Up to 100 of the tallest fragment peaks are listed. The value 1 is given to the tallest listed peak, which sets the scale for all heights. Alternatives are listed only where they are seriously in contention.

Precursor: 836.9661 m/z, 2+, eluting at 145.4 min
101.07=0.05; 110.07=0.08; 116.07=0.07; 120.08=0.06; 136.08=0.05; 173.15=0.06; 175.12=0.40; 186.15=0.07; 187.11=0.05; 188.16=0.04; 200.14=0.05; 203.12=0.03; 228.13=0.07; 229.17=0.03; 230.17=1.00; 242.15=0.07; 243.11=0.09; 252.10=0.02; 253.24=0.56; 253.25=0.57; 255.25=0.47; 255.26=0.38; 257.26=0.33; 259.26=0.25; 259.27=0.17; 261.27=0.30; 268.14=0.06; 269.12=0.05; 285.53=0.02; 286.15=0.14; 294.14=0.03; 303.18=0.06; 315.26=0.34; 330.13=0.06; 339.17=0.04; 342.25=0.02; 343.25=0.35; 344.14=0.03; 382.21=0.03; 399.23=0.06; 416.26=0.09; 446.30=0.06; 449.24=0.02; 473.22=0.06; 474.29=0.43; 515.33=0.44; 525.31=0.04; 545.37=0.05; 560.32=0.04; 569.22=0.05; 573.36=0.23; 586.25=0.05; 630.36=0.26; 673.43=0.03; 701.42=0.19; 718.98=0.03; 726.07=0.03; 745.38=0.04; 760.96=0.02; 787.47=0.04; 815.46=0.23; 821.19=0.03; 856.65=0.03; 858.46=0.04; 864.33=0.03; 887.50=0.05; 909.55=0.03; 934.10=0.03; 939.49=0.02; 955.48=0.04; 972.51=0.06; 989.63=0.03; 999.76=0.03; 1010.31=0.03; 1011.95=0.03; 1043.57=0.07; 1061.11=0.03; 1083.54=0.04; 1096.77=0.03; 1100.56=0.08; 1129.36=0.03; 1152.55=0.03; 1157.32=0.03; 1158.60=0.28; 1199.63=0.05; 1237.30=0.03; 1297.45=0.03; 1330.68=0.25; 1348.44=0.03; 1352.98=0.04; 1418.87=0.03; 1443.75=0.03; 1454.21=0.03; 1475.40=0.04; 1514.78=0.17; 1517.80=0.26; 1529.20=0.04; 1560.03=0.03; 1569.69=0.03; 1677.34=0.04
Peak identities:
175.12	y1
303.18	y2
416.26	y3
515.33	y4
630.36	y5
745.38	y6
858.46	y7
972.51	y8
1100.56	y9
1199.63	y10
1330.68	y11
343.25	b1
474.29	b2
573.36	b3
701.42	b4
815.46	b5
1043.57	b7
1158.60	b8
286.15	y2-NH3
399.23	y3-NH3
955.48	y8-NH3
1083.54	y9-NH3
315.26	a1
446.30	a2
545.37	a3
673.43	a4
787.47	a5
330.13	int(DDV)
344.14	int(IDD)
473.22	int(MVQN)
101.07	immonium Q
230.17	cleaved tag
Top candidate: (tmt)-IMVQNIDDVLQR
Certainty: firm
PTMs: a TMT 6/10/11-plex tag on the N-terminus
Precursor error: -0.3 ppm
Bonds covered: 11 of 11
Observed mass: 1671.918 Da

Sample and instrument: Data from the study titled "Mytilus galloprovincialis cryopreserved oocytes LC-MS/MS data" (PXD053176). The analysed material came from Mytilus galloprovincialis. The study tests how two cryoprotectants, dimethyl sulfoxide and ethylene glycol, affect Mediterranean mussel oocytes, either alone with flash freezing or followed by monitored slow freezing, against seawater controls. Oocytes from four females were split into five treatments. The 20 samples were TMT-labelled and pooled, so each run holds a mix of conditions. The sample: material: oocytes; multiplexed conditions: seawater control, DMSO 1.5 M, ethylene glycol 1.5 M, each cryoprotectant with flash freezing or monitored slow freezing; fraction: 5. Digestion enzyme: trypsin. Instrument used: LTQ Orbitrap Elite.